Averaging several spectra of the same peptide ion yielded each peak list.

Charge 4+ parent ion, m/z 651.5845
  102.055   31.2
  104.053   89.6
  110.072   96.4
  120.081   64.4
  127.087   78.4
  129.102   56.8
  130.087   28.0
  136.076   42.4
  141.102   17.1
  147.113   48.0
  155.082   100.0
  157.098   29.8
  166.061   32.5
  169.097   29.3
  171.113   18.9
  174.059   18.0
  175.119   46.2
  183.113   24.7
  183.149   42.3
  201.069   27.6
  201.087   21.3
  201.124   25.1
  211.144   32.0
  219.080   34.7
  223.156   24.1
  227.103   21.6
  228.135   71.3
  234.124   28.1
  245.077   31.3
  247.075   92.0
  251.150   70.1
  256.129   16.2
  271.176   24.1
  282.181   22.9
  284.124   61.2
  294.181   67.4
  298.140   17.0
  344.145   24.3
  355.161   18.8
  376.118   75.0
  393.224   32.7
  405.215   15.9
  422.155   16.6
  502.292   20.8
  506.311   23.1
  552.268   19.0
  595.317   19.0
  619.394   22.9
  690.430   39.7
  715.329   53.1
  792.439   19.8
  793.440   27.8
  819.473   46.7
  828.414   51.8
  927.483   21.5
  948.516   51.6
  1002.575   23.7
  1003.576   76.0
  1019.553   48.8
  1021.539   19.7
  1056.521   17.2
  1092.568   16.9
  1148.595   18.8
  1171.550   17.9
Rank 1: TIIATALIDTGSKM[Oxidation]DEVIYEEFK [very likely]
Modifications: oxidation on M14; Formula: C116H187N25O40S; Calculated mass: 2602.3088 Da; Taxon: Escherichia coli; Residues whose order the peaks leave open: T1-M14
Interpreted peaks: 147.113 (y1), 294.181 (y2), 552.268 (y4), 715.329 (y5), 828.414 (y6), 927.483 (y7), 1056.521 (y8), 1171.550 (y9), 129.102 (y1-H2O), 130.087 (y1-NH3), 405.215 (y3-H2O), 344.145 (int. DEV), 422.155 (int. YEE), 102.055 (immonium E), 104.053 (immonium M), 120.081 (immonium F), 136.076 (immonium Y)

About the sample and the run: Sample from Escherichia coli. Method used for fragmentation: HCD.